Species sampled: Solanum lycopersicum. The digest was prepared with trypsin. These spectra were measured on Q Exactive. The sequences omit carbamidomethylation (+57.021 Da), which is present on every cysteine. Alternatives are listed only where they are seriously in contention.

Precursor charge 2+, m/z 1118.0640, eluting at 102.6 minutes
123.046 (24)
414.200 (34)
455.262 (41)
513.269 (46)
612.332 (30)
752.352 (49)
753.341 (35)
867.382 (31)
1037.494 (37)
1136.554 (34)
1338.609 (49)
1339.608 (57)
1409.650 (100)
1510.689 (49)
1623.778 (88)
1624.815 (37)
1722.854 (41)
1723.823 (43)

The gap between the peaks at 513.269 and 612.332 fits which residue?
The residue matching the gap of 99.063 is valine (V), residue mass 99.068.

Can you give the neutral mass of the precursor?
With 1.00728 as the proton mass, (m/z − 1.00728) × 2 = 2234.113 Da.

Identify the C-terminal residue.
Arginine, symbol R.

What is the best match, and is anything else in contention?
DAINVVLTASDVAVDGFCVNR
Conf.: 0.90
Could also be: n/a

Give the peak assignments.
y6+ 752.352, y7+ 867.382, y9+ 1037.494, y10+ 1136.554, y12+ 1338.609, y13+ 1409.650, y14+ 1510.689, y15+ 1623.778, y16+ 1722.854, b4+ 414.200, b5+ 513.269, b6+ 612.332, y12+ iso1 1339.608

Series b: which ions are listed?
b4, b5 and b6.

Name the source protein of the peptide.
Uncharacterized protein (A0A3Q7G4Y3), residues 143 to 163; the same sequence is also encoded elsewhere (other genes: 1).

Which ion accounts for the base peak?
m/z 1409.650 is identified as y13+, representing the last 13 residues (ASDVAVDGFCVNR), charge 1+.